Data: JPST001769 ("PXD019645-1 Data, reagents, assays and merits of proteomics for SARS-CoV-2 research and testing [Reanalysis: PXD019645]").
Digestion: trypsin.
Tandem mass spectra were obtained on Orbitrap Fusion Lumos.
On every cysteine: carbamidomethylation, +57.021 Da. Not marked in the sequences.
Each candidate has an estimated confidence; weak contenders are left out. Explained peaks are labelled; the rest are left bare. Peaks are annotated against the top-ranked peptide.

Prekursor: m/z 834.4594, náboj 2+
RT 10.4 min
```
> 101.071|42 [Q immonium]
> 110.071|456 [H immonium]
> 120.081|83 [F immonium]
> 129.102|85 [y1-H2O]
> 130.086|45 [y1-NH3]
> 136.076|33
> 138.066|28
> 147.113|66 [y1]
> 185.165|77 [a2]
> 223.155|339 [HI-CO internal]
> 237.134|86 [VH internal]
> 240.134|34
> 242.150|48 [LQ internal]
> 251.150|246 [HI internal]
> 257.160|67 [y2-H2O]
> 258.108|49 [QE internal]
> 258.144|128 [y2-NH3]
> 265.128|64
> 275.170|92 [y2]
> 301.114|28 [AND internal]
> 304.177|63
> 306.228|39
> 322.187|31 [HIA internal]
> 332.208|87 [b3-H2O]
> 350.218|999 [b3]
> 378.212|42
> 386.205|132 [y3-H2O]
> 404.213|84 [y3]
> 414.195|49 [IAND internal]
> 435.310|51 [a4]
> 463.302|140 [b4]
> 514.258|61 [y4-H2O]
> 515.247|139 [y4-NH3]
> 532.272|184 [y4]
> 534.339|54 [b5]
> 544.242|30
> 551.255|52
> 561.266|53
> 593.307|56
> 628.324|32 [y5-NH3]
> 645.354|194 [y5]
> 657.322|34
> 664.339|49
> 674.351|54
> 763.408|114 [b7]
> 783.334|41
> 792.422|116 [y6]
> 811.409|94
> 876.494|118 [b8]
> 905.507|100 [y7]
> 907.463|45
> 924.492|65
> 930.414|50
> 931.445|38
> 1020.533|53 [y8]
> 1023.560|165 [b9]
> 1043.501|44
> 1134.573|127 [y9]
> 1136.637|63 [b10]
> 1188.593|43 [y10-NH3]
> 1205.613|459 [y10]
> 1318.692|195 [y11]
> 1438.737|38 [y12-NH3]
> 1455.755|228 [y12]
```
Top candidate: IVHIANDLFLQEQK
Match probability: 99%
Lower-ranked matches: n/a
Modified residues: none
Error: -0.0 ppm
Bonds covered: 12 of 13
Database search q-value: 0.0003
Precursor neutral mass: 1666.904 Da
Order not fixed by the main ion series: I1-V2